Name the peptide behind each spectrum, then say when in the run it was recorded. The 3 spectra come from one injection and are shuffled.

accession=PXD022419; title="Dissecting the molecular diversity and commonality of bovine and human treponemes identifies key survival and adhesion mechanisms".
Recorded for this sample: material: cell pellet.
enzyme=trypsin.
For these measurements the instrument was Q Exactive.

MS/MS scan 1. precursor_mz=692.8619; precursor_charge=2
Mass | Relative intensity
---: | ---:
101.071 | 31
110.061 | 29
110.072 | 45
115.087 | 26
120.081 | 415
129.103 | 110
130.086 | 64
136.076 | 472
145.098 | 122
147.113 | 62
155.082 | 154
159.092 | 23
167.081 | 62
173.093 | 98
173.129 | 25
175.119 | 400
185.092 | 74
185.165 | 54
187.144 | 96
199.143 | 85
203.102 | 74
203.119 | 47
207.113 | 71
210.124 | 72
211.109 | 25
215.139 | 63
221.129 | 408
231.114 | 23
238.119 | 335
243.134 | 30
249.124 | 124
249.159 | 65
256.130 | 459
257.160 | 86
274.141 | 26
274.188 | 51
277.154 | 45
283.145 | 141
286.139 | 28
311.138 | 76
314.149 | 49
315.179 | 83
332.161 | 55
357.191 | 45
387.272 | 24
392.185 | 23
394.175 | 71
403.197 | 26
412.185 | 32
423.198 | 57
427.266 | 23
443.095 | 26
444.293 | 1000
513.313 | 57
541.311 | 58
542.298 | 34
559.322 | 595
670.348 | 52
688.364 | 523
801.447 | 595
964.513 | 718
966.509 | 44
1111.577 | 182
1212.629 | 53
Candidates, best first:
* ATTFYLEN(+0.98)GLVR: very strong
Peak annotations:
175.119  y1 +R
274.188  y2 +V
387.272  y3 +L
444.293  y4 +G
559.322  y5 +N(+0.98)
688.364  y6 +E
801.447  y7 +L
964.513  y8 +Y
1111.577  y9 +F
1212.629  y10 +T
173.093  b2 +AT
274.141  b3 +T
257.160  y2-NH3
427.266  y4-NH3
542.298  y5-NH3
670.348  y6-H2O
155.082  b2-H2O
256.130  b3-H2O
403.197  b4-H2O
145.098  a2
185.092  int TT-H2O
203.102  int TT
215.139  int LE-CO
221.129  int TF-CO
231.114  int TF-H2O
243.134  int LE
249.124  int TF
249.159  int YL-CO
277.154  int YL
283.145  int FY-CO
286.139  int N(+0.98)GL
311.138  int FY
394.175  int TFY-H2O
412.185  int TFY
120.081  imm F
136.076  imm Y
Eluted at 56.6 min

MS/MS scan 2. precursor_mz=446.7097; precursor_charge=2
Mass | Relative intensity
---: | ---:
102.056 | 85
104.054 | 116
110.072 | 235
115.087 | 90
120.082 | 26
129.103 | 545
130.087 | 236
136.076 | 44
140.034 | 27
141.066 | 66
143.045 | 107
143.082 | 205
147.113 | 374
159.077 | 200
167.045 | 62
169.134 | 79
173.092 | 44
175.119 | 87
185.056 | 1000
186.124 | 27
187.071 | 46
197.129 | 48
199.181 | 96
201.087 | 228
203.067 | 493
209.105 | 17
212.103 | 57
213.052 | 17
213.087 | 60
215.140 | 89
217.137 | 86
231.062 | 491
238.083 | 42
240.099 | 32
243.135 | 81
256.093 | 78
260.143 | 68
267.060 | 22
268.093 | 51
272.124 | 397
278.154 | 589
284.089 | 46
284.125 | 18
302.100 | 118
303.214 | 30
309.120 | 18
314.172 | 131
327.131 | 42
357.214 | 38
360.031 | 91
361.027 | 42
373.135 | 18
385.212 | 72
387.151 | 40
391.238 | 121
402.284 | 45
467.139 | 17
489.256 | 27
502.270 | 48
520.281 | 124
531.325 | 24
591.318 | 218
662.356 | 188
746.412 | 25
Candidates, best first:
* DDAAEIMK: very strong
Peak annotations:
147.113  y1 +K
278.154  y2 +M
391.238  y3 +I
520.281  y4 +E
591.318  y5 +A
662.356  y6 +A
231.062  b2 +DD
302.100  b3 +A
373.135  b4 +A
129.103  y1-H2O
130.087  y1-NH3
260.143  y2-H2O
502.270  y4-H2O
213.052  b2-H2O
284.089  b3-H2O
203.067  a2
272.124  int AAE
314.172  int AEI
385.212  int AAEI
387.151  int DAAE
102.056  imm E
104.054  imm M
Eluted at 31.7 min

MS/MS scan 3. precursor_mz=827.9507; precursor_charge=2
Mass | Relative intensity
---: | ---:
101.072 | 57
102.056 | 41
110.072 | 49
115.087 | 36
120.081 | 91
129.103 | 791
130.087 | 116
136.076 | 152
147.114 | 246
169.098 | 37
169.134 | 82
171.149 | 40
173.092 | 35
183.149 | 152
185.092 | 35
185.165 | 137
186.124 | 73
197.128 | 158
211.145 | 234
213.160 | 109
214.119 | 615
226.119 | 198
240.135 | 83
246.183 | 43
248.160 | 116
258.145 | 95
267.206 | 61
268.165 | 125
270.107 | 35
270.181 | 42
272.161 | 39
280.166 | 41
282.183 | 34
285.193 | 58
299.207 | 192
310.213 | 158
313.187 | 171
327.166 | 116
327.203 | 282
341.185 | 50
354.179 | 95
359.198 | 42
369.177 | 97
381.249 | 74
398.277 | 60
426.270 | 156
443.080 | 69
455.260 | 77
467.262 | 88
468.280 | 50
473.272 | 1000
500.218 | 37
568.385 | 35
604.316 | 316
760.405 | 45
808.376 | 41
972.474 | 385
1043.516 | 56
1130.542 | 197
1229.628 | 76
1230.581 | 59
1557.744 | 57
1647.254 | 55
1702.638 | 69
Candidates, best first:
* GGVLVVSAPDGVMPQTK: very strong
Peak annotations:
147.114  y1 +K
248.160  y2 +T
473.272  y4 +PQ
604.316  y5 +M
760.405  y7 +GV
972.474  y9 +PD
1043.516  y10 +A
1130.542  y11 +S
1229.628  y12 +V
214.119  b3 +GGV
327.203  b4 +L
426.270  b5 +V
129.103  y1-H2O
130.087  y1-NH3
359.198  y3-NH3
455.260  y4-H2O
186.124  a3
299.207  a4
398.277  a5
169.098  int AP
185.165  int VL-CO
213.160  int VL
226.119  int PQ
240.135  int VSA-H2O
258.145  int VSA
270.107  int PDG
270.181  int GVL
327.166  int PQT
369.177  int PDGV
500.218  int PDGVM
101.072  imm Q
Eluted at 52.3 min